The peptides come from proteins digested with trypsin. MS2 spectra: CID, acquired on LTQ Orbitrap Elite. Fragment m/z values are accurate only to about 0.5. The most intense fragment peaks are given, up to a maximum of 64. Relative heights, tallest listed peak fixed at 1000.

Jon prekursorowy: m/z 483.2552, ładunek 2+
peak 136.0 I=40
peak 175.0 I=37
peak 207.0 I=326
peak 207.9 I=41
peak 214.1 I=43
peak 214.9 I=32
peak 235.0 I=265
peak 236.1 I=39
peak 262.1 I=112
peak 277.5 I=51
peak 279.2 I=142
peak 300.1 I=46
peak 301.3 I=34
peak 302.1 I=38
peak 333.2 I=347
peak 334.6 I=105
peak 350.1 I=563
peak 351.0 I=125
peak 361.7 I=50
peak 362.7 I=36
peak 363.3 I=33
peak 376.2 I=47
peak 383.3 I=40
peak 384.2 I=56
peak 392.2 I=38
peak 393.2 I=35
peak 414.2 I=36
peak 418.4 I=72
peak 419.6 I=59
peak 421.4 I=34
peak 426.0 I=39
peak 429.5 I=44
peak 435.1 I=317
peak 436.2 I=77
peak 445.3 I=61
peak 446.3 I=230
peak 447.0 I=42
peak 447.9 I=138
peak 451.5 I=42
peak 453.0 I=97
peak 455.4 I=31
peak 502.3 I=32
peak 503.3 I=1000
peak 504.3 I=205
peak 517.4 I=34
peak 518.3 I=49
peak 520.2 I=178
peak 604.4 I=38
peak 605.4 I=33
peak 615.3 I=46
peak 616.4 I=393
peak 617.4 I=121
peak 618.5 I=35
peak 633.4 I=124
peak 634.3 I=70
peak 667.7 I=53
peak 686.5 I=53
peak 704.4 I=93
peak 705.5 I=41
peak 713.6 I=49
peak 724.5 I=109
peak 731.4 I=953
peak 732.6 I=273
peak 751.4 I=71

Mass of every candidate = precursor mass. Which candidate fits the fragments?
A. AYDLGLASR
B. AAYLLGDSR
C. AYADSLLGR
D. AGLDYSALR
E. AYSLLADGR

A (AYDLGLASR).

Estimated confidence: 99%
Fragment annotation:
y2	262.1
y3	333.2
y4	446.3
y5	503.3
y6	616.4
y7	731.4
y8++	447.9
b2	235.0
b3	350.1
b5	520.2
b6	633.4
b7	704.4
b4-H2O	445.3
b5-H2O	502.3
b6-H2O	615.3
a2	207.0
Y immonium	136.0
b3 M+1	351.0
y5 M+1	504.3
y6 M+1	617.4
b7 M+1	705.5
y7 M+1	732.6